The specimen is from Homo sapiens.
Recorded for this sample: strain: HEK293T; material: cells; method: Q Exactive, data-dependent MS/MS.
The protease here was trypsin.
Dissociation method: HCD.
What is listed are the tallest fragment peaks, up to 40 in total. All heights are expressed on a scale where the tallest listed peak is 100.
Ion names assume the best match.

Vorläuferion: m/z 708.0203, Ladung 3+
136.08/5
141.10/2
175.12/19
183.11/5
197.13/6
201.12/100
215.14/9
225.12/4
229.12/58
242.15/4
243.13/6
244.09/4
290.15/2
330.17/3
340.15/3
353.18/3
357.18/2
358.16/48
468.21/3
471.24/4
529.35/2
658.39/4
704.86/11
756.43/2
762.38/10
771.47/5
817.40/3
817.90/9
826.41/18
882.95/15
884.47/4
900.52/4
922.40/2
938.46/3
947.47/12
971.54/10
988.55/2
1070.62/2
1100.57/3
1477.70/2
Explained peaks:
y1	175.12
y2	290.15
y9	988.55
y12^2	704.86
y13^2	762.38
y14^2	826.41
y15^2	882.95
y16^2	947.47
b2	229.12
b3	358.16
b4	471.24
y10-NH3	1100.57
y14-H2O^2	817.40
y14-NH3^2	817.90
y16-H2O^2	938.46
b3-H2O	340.15
a2	201.12
a3	330.17
int. TL-H2O	197.13
int. TL	215.14
int. LE-H2O	225.12
int. IQ	242.15
int. LE	243.13
int. QD	244.09
int. IQD	357.18
imm(Y)	136.08
Assignment: DLEIQDYQESGATLIRDR
Match confidence: fairly confident
Elemental formula: C89H144N26O34
Precursor error: +2.5 ppm
From protein: Non-homologous end-joining factor 1 (NHEJ1, Q9H9Q4)
Residues: 161-178
Taxon: Homo sapiens
Order not fixed by the main ion series: D1-L2, Y7-E9, S10-R16